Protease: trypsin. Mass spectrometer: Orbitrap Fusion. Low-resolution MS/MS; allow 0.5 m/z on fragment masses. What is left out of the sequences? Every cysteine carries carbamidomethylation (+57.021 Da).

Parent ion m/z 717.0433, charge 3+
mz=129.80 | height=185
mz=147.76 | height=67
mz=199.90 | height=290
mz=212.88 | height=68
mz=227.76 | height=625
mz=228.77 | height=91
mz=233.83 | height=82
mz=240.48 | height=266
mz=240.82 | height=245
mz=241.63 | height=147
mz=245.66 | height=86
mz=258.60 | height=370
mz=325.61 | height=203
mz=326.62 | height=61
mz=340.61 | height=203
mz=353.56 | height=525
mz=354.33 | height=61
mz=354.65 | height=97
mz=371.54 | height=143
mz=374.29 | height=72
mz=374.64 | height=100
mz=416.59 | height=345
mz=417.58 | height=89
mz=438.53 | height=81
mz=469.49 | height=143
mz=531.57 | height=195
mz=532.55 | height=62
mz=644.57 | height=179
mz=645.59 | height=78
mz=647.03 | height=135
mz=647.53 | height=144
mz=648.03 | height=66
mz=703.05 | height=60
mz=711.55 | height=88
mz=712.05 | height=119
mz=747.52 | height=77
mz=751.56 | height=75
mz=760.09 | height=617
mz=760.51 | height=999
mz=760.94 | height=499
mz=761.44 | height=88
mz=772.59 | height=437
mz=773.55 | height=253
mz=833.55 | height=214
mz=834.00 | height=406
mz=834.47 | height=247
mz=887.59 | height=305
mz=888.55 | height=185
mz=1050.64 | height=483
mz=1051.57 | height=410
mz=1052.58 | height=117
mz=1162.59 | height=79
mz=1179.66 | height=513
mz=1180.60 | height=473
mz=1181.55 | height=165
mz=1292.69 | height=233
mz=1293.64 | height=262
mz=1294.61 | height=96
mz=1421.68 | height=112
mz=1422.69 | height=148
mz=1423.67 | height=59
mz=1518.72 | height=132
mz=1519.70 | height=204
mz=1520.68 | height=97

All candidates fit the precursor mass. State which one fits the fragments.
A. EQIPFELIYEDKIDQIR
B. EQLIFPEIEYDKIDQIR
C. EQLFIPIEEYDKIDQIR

B, EQLIFPEIEYDKIDQIR. A count of matched b and y ions gives 11 for A, 16 for B and 13 for C.

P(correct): 0.99
Peak assignments: {"129.80": "b2++", "531.57": "y4", "532.55": "y4 isotope", "644.57": "y5", "645.59": "y5 isotope", "647.03": "y10++", "760.09": "y12++", "772.59": "y6", "773.55": "y6 isotope", "833.55": "y13++", "887.59": "y7", "888.55": "y7 isotope", "1050.64": "y8", "1051.57": "y8 isotope", "1162.59": "y9-NH3", "1179.66": "y9", "1180.60": "y9 isotope", "1292.69": "y10", "1421.68": "y11", "1518.72": "y12"}